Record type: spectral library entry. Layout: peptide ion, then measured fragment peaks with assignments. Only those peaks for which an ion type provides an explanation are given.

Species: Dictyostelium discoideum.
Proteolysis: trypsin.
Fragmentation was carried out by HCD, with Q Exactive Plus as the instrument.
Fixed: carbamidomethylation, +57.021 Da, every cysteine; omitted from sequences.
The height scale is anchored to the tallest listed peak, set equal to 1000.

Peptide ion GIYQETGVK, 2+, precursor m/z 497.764
m/z:129.103 | intensity:591 | ann:y1-H2O,
m/z:130.087 | intensity:187 | ann:y1-NH3,
m/z:136.076 | intensity:899 | ann:imm. Y,
m/z:143.118 | intensity:1000 | ann:a2,
m/z:147.113 | intensity:234 | ann:y1,
m/z:171.113 | intensity:232 | ann:b2,
m/z:246.181 | intensity:34 | ann:y2,
m/z:258.145 | intensity:70 | ann:y5-H2O²⁺,
m/z:292.129 | intensity:130 | ann:int(YQ),
m/z:303.203 | intensity:85 | ann:y3,
m/z:334.176 | intensity:34 | ann:b3,
m/z:404.251 | intensity:165 | ann:y4,
m/z:412.712 | intensity:504 | ann:y7²⁺,
m/z:469.249 | intensity:24 | ann:y8²⁺,
m/z:488.755 | intensity:20 | ann:prec-H2O²⁺,
m/z:515.287 | intensity:23 | ann:y5-H2O,
m/z:533.295 | intensity:231 | ann:y5,
m/z:643.341 | intensity:34 | ann:y6-H2O,
m/z:644.329 | intensity:126 | ann:y6-NH3,
m/z:661.351 | intensity:285 | ann:y6,
m/z:824.415 | intensity:822 | ann:y7
Match probability: 99%

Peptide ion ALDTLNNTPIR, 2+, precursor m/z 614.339
m/z:157.134 | intensity:1000 | ann:a2,
m/z:158.093 | intensity:37 | ann:y1-NH3,
m/z:175.119 | intensity:418 | ann:y1,
m/z:183.150 | intensity:97 | ann:int(PI-CO),
m/z:185.129 | intensity:474 | ann:b2,
m/z:187.145 | intensity:94 | ann:int(TL-CO),
m/z:189.088 | intensity:87 | ann:int(DT-CO),
m/z:197.130 | intensity:33 | ann:int(TL-H2O),
m/z:199.072 | intensity:43 | ann:int(DT-H2O),
m/z:200.140 | intensity:41 | ann:int(LN-CO),
m/z:201.124 | intensity:39 | ann:int(LD-CO),
m/z:211.145 | intensity:35 | ann:int(PI),
m/z:215.140 | intensity:33 | ann:int(TL),
m/z:217.082 | intensity:217 | ann:int(DT),
m/z:228.136 | intensity:90 | ann:int(LN),
m/z:229.096 | intensity:36 | ann:int(NN),
m/z:229.119 | intensity:88 | ann:int(LD),
m/z:300.155 | intensity:246 | ann:b3,
m/z:312.156 | intensity:148 | ann:int(LDT-H2O),
m/z:330.168 | intensity:65 | ann:int(LDT),
m/z:368.229 | intensity:196 | ann:y3-NH3,
m/z:383.196 | intensity:114 | ann:b4-H2O,
m/z:385.257 | intensity:544 | ann:y3,
m/z:401.201 | intensity:229 | ann:b4,
m/z:486.303 | intensity:237 | ann:y4,
m/z:496.283 | intensity:79 | ann:b5-H2O,
m/z:513.278 | intensity:69 | ann:y9-H2O²⁺,
m/z:514.288 | intensity:152 | ann:b5,
m/z:600.348 | intensity:259 | ann:y5,
m/z:605.337 | intensity:350 | ann:prec-H2O²⁺,
m/z:605.829 | intensity:473 | ann:prec-NH3²⁺,
m/z:697.362 | intensity:148 | ann:y6-NH3,
m/z:714.390 | intensity:879 | ann:y6,
m/z:826.397 | intensity:40 | ann:b8-NH3,
m/z:827.473 | intensity:335 | ann:y7,
m/z:928.521 | intensity:351 | ann:y8,
m/z:1025.549 | intensity:98 | ann:y9-H2O,
m/z:1043.550 | intensity:698 | ann:y9
Match probability: 99%